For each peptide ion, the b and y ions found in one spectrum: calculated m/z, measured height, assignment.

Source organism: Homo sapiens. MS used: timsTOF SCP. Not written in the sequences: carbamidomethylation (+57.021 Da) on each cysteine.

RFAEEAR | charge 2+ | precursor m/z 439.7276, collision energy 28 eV
375.199 49.54 <y3> | 504.241 74.07 <y4> | 504.257 52.29 <b4>
575.278 32.86 <y5> | 633.299 29.64 <b5> | 704.336 53.71 <b6>
722.347 100.00 <y6>

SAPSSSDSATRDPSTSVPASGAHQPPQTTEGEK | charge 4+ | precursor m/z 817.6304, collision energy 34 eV
430.193 18.82 <b5> | 493.743 32.93 <y9²⁺> | 632.252 30.98 <b7>
664.315 36.08 <y6> | 673.795 49.41 <b14²⁺> | 724.318 3.53 <b15²⁺>
769.366 47.46 <y15²⁺> | 817.369 55.27 <b17²⁺> | 817.892 100.00 <y16²⁺>
867.426 41.58 <y17²⁺> | 901.414 4.32 <b19²⁺> | 910.942 28.25 <y18²⁺>
986.479 17.26 <y9> | 1114.537 23.93 <y10>

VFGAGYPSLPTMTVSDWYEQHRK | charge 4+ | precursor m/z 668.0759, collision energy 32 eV
303.214 26.12 <y2> | 304.166 18.53 <b3> | 375.203 6.18 <b4>
432.224 19.24 <b5> | 440.273 19.24 <y3> | 568.331 13.31 <y4>
581.275 17.81 <y8²⁺> | 595.287 10.69 <b6> | 624.791 100.00 <y9²⁺>
674.326 15.67 <y10²⁺> | 692.340 15.67 <b7> | 697.374 14.26 <y5>
724.849 14.26 <y11²⁺> | 779.372 25.66 <b8> | 790.370 38.23 <y12²⁺>
840.894 32.06 <y13²⁺> | 860.437 14.72 <y6> | 889.420 18.76 <y14²⁺>
945.962 26.12 <y15²⁺> | 1038.004 12.59 <y17²⁺> | 1046.517 11.64 <y7>
1119.536 13.78 <y18²⁺> | 1161.544 9.50 <y8> | 1347.644 11.88 <y10>

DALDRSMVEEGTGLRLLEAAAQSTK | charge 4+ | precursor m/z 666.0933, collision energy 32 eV
286.145 47.02 <b5²⁺> | 300.155 64.84 <b3> | 303.166 37.89 <y6²⁺>
329.661 62.11 <b6²⁺> | 335.193 38.82 <y3> | 403.206 40.19 <y8²⁺>
415.182 11.87 <b4> | 444.716 59.81 <b8²⁺> | 463.251 33.79 <y4>
509.237 47.49 <b9²⁺> | 534.288 20.54 <y5> | 571.283 53.42 <b5>
602.269 47.95 <b11²⁺> | 605.325 37.89 <y6> | 650.883 10.50 <y12²⁺>
658.315 50.24 <b6> | 676.362 47.49 <y7> | 679.394 4.11 <y13²⁺>
681.304 25.56 <b13²⁺> | 729.917 59.38 <y14²⁺> | 758.428 100.00 <y15²⁺>
789.356 58.01 <b7> | 805.405 34.69 <y8> | 815.896 30.59 <b15²⁺>
822.949 50.68 <y16²⁺> | 887.471 42.92 <y17²⁺> | 888.424 37.89 <b8>
918.489 32.89 <y9> | 937.005 20.09 <y18²⁺> | 993.502 47.95 <b18²⁺>
1017.467 35.62 <b9> | 1029.020 35.16 <b19²⁺> | 1031.573 51.61 <y10>

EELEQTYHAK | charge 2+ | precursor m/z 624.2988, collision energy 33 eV
259.092 62.40 <b2> | 355.209 50.34 <y3> | 372.177 17.02 <b3>
518.272 72.36 <y4> | 619.320 100.00 <y5> | 730.325 45.39 <b6>
747.378 86.52 <y6> | 876.421 95.75 <y7> | 989.505 60.30 <y8>
1118.548 33.33 <y9>

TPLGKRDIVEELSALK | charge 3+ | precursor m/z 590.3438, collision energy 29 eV
260.197 45.09 <y2> | 312.192 43.31 <b3> | 327.208 48.66 <b6²⁺>
331.234 33.94 <y3> | 369.213 39.28 <b4> | 384.722 29.91 <b7²⁺>
418.266 69.63 <y4> | 441.264 51.32 <b8²⁺> | 490.798 32.59 <b9²⁺>
531.350 39.72 <y5> | 555.319 28.12 <b10²⁺> | 619.841 50.00 <b11²⁺>
636.862 73.19 <y11²⁺> | 660.393 21.88 <y6> | 676.383 43.31 <b12²⁺>
719.899 44.19 <b13²⁺> | 729.420 100.00 <y13²⁺> | 755.417 29.03 <b14²⁺>
768.436 31.25 <b7> | 785.962 91.06 <y14²⁺> | 789.435 38.40 <y7>
811.959 43.75 <b15²⁺> | 834.488 47.31 <y15²⁺> | 881.520 29.91 <b8>
980.589 26.34 <b9>

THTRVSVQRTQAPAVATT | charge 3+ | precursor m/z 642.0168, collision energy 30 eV
221.113 18.18 <y2> | 292.150 29.37 <y3> | 559.309 34.62 <y6>
630.346 50.00 <y7> | 647.852 36.35 <b11²⁺> | 683.371 20.63 <b12²⁺>
767.416 50.68 <b14²⁺> | 792.944 42.31 <y15²⁺> | 816.950 100.00 <b15²⁺>
852.469 68.55 <b16²⁺> | 902.992 56.98 <b17²⁺>

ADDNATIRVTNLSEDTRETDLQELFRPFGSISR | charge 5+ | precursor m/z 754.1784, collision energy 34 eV
302.098 27.39 <b3> | 416.141 47.61 <b4> | 429.209 55.96 <b8²⁺>
487.178 89.89 <b5> | 533.793 70.85 <y9²⁺> | 588.226 52.98 <b6>
590.335 41.67 <y10²⁺> | 642.831 74.41 <b12²⁺> | 654.857 100.00 <y11²⁺>
701.310 42.85 <b7> | 763.410 32.74 <y7> | 775.428 38.09 <y13²⁺>
808.382 48.80 <b15²⁺> | 857.411 34.52 <b8> | 883.465 70.21 <y15²⁺>
956.480 29.17 <b9> | 1057.527 29.17 <b10> | 1109.515 42.26 <b20²⁺>

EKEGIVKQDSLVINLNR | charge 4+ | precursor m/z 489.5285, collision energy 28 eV
289.162 70.70 <y2> | 387.187 70.07 <b3> | 402.246 14.65 <y3>
456.761 80.91 <b8²⁺> | 516.289 100.00 <y4> | 557.791 87.26 <b10²⁺>
629.373 69.43 <y5> | 656.361 42.04 <b6> | 728.441 47.78 <y6>
784.456 45.85 <b7> | 912.515 43.31 <b8>

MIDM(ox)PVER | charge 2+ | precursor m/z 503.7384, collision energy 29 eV
245.132 30.32 <b2> | 304.162 19.82 <y2> | 360.159 34.84 <b3>
403.230 30.03 <y3> | 500.283 100.00 <y4> | 507.194 14.45 <b4>
647.318 42.50 <y5> | 762.345 41.36 <y6> | 875.429 35.69 <y7>

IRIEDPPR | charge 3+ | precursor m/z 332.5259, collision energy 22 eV
270.192 100.00 <b2> | 383.277 43.97 <b3> | 484.251 76.71 <y4>
512.319 93.95 <b4> | 613.294 65.53 <y5>